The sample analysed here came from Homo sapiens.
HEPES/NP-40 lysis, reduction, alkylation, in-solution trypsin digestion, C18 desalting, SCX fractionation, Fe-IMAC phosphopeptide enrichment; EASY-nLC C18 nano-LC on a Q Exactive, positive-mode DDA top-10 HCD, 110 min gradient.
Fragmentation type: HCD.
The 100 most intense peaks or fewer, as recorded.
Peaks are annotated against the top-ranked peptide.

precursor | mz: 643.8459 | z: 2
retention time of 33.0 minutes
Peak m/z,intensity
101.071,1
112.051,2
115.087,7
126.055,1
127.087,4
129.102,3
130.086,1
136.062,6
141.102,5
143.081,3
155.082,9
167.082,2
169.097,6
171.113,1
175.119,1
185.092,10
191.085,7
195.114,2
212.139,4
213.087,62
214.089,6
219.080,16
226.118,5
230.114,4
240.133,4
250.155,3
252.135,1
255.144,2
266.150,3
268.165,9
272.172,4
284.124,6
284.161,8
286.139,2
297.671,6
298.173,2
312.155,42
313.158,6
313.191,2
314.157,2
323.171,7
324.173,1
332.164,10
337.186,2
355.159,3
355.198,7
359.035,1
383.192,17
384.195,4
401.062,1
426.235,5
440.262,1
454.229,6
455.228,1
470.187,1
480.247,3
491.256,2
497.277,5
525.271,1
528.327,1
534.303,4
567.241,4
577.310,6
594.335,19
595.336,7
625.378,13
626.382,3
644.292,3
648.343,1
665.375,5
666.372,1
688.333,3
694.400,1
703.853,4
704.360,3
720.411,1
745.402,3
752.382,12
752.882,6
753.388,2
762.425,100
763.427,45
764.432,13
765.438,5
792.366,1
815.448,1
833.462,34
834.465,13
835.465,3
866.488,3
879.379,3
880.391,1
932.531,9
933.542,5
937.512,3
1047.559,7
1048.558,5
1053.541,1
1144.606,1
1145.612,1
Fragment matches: 115.087 is a2, 143.081 is b2, 175.119 is y1, 212.139 is a3, 226.118 is int. APG, 240.133 is b3, 252.135 is int. PGP, 255.144 is y2-NH3, 266.150 is int. PAP, 268.165 is int. VAP, 272.172 is y2, 284.124 is int. APD, 286.139 is int. DVA, 312.155 is int. PDV, 313.158 is int. PDV M+1, 323.171 is int. PAPG, 324.173 is int. PAPG M+1, 337.186 is int. APAP, 355.159 is b4, 383.192 is int. APDV, 384.195 is int. APDV M+1, 426.235 is a5, 440.262 is y4, 454.229 is b5, 455.228 is b5 M+1, 480.247 is int. PDVAP, 497.277 is y5, 525.271 is b6, 577.310 is y6-NH3, 594.335 is y6, 595.336 is y6 M+1, 648.343 is y7-NH3, 665.375 is y7, 666.372 is y7 M+1, 745.402 is y8-NH3, 762.425 is y8, 763.427 is y8 M+1, 764.432 is y8 M+2, 765.438 is y8 M+3, 833.462 is y9, 834.465 is y9 M+1, 835.465 is y9 M+2, 932.531 is y10, 933.542 is y10 M+1, 1047.559 is y11, 1048.558 is y11 M+1, 1144.606 is y12, 1145.612 is y12 M+1
ID: AAPDVAPAPGPAPR (almost certain)
Elemental formula: C57H91N17O17
Theoretical neutral mass: 1285.6779 Da
Backbone bonds with an ion: 11 of 13
Protein match: Voltage-gated hydrogen channel 1 (HVCN1, Q96D96)
Position in protein: 70-83
Organism: Homo sapiens
Residues the ladder does not order: P11-A12